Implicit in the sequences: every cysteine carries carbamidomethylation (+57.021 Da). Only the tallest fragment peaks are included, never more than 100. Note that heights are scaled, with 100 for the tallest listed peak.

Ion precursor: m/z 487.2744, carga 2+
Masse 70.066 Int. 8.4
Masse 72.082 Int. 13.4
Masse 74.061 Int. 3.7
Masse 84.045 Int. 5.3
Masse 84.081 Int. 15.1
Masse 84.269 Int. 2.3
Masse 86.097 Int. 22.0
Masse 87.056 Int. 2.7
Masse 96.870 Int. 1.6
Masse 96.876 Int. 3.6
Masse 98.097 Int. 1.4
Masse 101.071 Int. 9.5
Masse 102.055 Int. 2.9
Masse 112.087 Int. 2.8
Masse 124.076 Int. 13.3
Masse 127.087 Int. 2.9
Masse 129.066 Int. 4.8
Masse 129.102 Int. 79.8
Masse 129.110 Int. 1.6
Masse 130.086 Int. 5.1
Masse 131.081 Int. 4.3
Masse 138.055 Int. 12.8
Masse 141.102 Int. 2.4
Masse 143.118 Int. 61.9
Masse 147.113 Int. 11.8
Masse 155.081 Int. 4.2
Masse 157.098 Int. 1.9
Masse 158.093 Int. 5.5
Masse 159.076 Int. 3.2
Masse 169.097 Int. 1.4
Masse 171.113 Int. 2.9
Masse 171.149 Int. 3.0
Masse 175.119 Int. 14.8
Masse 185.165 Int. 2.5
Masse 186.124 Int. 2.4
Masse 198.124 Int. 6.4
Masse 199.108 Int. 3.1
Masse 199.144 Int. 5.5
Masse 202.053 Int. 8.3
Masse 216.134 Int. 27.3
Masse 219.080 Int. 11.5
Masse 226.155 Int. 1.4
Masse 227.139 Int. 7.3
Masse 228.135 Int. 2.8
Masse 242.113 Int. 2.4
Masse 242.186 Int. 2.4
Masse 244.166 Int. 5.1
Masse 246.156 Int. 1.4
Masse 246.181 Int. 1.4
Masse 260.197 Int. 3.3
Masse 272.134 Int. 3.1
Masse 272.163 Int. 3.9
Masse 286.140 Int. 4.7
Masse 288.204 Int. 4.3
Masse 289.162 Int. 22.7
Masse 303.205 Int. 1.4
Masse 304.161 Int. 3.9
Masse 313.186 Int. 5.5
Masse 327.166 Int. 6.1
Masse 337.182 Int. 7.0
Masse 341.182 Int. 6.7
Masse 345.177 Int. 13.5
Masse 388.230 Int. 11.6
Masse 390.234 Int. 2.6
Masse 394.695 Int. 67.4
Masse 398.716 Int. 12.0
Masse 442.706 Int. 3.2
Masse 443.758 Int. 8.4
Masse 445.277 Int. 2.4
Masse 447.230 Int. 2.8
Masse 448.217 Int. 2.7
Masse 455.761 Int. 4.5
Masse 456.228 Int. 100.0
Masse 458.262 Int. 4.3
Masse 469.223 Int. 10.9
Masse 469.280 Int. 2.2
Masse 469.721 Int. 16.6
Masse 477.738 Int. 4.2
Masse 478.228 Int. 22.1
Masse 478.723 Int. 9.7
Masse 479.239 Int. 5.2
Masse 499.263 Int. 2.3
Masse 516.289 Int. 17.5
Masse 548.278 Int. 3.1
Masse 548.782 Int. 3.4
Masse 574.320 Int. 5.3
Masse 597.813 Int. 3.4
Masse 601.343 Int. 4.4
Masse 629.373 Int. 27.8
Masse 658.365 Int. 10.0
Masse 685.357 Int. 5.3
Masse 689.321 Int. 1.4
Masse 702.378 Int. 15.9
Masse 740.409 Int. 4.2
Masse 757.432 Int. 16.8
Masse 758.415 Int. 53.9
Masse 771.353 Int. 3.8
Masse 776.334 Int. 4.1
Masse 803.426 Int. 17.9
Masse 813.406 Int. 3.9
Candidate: SKELQVGGR
Certainty: 99%
Elemental formula: C40H72N14O14 | Theoretical neutral mass: 972.5352 Da | Precursor error: -1.0 ppm | Bond coverage: 7 of 8 | Observed mass: 972.534 Da | Stretches of unproven order: none
Labelled peaks: 72.082 is immonium V; 84.045 is immonium E-18; 84.081 is immonium K-17; 86.097 is immonium L/I; 101.071 is immonium Q; 102.055 is immonium E; 112.087 is immonium R-17; 158.093 is y1-17; 175.119 is y1; 198.124 is b2-18; 199.108 is b2-17; 216.134 is b2; 272.134 is y3-17; 289.162 is y3; 327.166 is b3-18; 345.177 is b3; 388.230 is y4; 443.758 is y8^2; 458.262 is b4; 499.263 is y5-17; 516.289 is y5; 629.373 is y6; 740.409 is y7-18; 758.415 is y7

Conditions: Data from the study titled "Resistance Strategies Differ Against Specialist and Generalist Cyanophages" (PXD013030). Sample details: organism: Synechococcus; treatment: cyanophage infection. Protein digestion was performed with trypsin. Peptides were fragmented with HCD and the spectra were recorded on Q Exactive.